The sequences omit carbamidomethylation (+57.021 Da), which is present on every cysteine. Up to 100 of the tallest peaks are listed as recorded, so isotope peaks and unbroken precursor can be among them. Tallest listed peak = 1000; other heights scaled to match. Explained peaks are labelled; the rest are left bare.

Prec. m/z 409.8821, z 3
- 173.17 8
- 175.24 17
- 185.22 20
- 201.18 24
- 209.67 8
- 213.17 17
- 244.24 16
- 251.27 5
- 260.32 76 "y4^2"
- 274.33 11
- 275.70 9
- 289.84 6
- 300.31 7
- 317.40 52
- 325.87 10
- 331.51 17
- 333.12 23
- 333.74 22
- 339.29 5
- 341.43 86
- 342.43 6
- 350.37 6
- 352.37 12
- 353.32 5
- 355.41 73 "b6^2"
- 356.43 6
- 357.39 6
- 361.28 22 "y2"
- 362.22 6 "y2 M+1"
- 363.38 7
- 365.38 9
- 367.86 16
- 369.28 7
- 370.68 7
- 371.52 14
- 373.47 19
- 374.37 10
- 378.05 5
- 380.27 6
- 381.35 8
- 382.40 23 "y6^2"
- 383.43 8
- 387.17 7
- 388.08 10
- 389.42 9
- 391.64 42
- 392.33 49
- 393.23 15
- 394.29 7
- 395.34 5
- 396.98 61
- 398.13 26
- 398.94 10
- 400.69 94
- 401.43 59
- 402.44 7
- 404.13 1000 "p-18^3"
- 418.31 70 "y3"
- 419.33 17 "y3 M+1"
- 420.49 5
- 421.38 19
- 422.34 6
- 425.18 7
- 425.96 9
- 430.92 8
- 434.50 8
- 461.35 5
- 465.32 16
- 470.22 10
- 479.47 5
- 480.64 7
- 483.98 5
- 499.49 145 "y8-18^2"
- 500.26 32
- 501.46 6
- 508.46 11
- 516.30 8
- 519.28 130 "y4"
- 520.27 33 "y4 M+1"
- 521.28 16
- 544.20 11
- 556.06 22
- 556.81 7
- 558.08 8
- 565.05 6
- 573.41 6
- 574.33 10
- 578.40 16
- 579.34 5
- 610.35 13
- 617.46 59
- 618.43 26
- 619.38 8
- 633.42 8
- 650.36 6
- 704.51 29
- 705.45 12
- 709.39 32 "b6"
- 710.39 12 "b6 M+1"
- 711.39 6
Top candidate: VLHDLMTGWR (prob. 99%)
Mods: none; Mass error: +1.2 ppm; Explained intensity: 55%; Cleavages seen: 4 of 9

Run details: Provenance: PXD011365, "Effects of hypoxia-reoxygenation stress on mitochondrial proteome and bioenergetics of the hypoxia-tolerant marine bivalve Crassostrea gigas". Sample origin: Magallana gigas. Sample conditions: material: gill mitochondria; extract: phosphoprotein-enriched mitochondrial proteins. Proteins were proteolysed with trypsin. Low-resolution MS/MS; allow 0.5 m/z on fragment masses.